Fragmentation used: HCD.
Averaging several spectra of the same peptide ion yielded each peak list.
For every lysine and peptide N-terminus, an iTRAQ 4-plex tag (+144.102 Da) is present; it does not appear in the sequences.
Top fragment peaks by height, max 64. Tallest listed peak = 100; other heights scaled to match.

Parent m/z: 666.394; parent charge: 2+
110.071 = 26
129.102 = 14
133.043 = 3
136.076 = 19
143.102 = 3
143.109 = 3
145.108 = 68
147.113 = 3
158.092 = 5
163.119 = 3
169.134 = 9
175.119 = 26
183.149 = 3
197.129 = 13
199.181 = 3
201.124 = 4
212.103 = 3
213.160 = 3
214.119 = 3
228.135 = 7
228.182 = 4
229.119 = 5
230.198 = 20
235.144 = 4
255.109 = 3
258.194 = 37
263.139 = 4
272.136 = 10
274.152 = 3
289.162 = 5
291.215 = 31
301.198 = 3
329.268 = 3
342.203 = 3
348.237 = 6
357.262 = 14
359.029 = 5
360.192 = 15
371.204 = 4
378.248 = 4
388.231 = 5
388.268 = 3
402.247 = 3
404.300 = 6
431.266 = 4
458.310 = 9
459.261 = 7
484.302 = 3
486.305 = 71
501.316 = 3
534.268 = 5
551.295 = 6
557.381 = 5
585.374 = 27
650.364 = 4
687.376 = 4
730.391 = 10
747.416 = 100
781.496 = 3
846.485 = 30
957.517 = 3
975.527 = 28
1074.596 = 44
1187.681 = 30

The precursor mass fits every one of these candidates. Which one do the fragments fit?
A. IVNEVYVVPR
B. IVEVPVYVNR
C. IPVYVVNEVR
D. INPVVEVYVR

Candidate B. Matched b and y ions by option: 5 for A, 14 for B, 3 for C and 3 for D.

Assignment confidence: 0.99
Fragment assignments: y1 = 175.12; y2 = 289.16; y3 = 388.23; y4 = 551.30; y5 = 650.36; y6 = 747.42; y7 = 846.49; y8 = 975.53; y9 = 1074.60; b1 = 258.19; b2 = 357.26; b3 = 486.31; b4 = 585.37; b6 = 781.50; y1-NH3 = 158.09; y2-NH3 = 272.14; y3-NH3 = 371.20; y4-NH3 = 534.27; y6-NH3 = 730.39; y8-H2O = 957.52; a1 = 230.20; a2 = 329.27; a3 = 458.31; a4 = 557.38; internal VP-CO = 169.13; internal VP = 197.13; internal VE-CO = 201.12; internal VN = 214.12; internal VE = 229.12; internal VY-CO = 235.14; internal VY = 263.14; internal PVY = 360.19; internal VPVY = 459.26; immonium Y = 136.08; intact tag = 145.11